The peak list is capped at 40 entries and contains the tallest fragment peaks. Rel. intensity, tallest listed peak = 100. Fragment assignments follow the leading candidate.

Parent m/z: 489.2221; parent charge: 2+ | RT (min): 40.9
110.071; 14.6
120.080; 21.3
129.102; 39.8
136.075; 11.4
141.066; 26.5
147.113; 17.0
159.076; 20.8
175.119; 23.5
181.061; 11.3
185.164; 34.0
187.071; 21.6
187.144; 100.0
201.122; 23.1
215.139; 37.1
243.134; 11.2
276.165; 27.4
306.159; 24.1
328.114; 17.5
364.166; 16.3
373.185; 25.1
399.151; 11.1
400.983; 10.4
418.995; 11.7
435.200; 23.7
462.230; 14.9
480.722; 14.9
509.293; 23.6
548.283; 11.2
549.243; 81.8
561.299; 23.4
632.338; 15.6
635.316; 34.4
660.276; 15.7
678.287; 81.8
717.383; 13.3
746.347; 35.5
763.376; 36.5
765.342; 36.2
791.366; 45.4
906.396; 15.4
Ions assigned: y4 at 549.24; y5 at 678.29; y6 at 791.37; y2 at 306.16; y3 at 435.20; y1 at 175.12; b2 at 187.07; a2 at 159.08; y5-H2O at 660.28; y7 at 906.40
Best hit: ADLENEMR
Reliability: 0.99
Elemental formula: C38H64N12O16S | Error: +1.3 ppm | Bond coverage: 7 of 7 | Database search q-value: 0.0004 | Protein match: Nucleolar GTP-binding protein 1 (Gtpbp4, G3GR93)
Likely interfering peptide: TLQSLAC(cam)GK/2 at m/z 489.25, with y1 at 147.11; b2 at 215.14; y3 at 364.17; y5 at 548.28; y6 at 635.32; y7 at 763.38

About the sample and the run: Derived from Cricetulus griseus. Sample details: strain: CHO-K1 (monoclonal antibody producing); material: cells; medium: SFM-II; treatment: 37 °C (no shift). The digesting enzyme was trypsin. These are HCD spectra acquired on Orbitrap Eclipse.